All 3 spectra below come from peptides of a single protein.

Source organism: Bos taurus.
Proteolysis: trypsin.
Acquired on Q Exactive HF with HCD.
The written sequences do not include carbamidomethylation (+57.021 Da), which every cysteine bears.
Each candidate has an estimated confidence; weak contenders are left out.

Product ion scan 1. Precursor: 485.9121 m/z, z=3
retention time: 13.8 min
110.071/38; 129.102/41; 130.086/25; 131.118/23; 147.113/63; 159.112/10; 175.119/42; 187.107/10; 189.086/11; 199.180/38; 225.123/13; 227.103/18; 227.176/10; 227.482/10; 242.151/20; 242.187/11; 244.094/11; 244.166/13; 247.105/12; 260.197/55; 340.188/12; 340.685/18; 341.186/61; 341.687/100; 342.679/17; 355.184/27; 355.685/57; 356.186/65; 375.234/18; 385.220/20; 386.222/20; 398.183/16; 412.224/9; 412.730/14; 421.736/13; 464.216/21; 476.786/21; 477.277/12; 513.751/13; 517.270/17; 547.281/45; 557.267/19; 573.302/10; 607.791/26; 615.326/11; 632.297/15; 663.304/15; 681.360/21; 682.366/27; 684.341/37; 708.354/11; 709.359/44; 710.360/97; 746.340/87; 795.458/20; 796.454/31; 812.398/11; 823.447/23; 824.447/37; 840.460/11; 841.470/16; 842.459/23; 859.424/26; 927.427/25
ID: LQTSVDQHGDSLR [secure]
Assigned peaks:
175.119: y1
375.234: y3
547.281: y5
684.341: y6
812.398: y7
927.427: y8
464.216: y8 2+
513.751: y9 2+
557.267: y10 2+
607.791: y11 2+
242.151: b2
663.304: y12-NH3 2+
225.123: b2-NH3
632.297: b12-H2O 2+
110.071: imm H

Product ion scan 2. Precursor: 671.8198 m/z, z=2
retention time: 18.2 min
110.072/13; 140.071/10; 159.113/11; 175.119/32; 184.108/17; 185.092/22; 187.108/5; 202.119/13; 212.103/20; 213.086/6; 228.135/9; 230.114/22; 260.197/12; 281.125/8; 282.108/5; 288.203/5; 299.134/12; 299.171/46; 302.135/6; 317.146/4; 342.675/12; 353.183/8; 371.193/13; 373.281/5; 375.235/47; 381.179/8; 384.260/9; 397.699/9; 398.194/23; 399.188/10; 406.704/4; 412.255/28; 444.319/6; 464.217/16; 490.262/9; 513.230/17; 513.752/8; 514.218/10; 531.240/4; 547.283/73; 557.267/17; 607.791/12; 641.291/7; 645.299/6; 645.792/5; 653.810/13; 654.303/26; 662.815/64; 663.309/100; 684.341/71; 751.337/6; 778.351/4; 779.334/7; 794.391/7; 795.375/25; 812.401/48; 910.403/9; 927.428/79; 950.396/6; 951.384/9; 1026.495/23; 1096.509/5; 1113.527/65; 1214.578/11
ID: QTSVDQHGDSLR [secure]
Assigned peaks:
175.119: y1
288.203: y2
375.235: y3
490.262: y4
547.283: y5
684.341: y6
342.675: y6 2+
812.401: y7
406.704: y7 2+
927.428: y8
464.217: y8 2+
1026.495: y9
513.752: y9 2+
1113.527: y10
557.267: y10 2+
1214.578: y11
607.791: y11 2+
230.114: b2
317.146: b3
531.240: b5
794.391: y7-H2O
795.375: y7-NH3
397.699: y7-H2O 2+
398.194: y7-NH3 2+
910.403: y8-NH3
1096.509: y10-NH3
212.103: b2-H2O
213.086: b2-NH3
299.134: b3-H2O
399.188: b4-NH3
513.230: b5-H2O
514.218: b5-NH3
641.291: b6-H2O
778.351: b7-H2O
779.334: b7-NH3
950.396: b9-H2O
951.384: b9-NH3
202.119: a2
662.815: parent-H2O 2+
663.309: parent-NH3 2+
159.113: internal SV-CO
187.108: internal SV
302.135: internal SVD
110.072: imm H

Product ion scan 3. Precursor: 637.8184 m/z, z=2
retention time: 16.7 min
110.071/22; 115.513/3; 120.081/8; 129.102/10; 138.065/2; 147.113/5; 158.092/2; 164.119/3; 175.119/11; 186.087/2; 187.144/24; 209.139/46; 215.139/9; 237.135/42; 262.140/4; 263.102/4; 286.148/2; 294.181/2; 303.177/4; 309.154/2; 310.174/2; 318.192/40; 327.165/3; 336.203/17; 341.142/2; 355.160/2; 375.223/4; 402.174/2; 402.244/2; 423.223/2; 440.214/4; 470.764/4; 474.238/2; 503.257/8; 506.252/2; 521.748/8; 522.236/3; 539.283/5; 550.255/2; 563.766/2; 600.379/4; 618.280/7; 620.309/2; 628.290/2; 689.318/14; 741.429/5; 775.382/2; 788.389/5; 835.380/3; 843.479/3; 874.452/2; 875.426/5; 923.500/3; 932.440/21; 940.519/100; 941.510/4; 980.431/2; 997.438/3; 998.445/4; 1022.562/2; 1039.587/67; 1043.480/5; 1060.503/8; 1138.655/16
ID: TLQGSVADAEQR [secure]
Assigned peaks:
175.119: y1
303.177: y2
503.257: y4
618.280: y5
689.318: y6
788.389: y7
875.426: y8
932.440: y9
1060.503: y10
215.139: b2
158.092: y1-NH3
286.148: y2-NH3
1043.480: y10-NH3
521.748: y10-H2O 2+
522.236: y10-NH3 2+
187.144: a2

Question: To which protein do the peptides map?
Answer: KRT4 protein (KRT4, A4IFP2).

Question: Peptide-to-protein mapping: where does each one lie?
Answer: LQTSVDQHGDSLR (347-359), QTSVDQHGDSLR (348-359), TLQGSVADAEQR (388-399).

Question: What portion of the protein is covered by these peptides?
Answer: Coverage by residue: 25 of 549 (5%).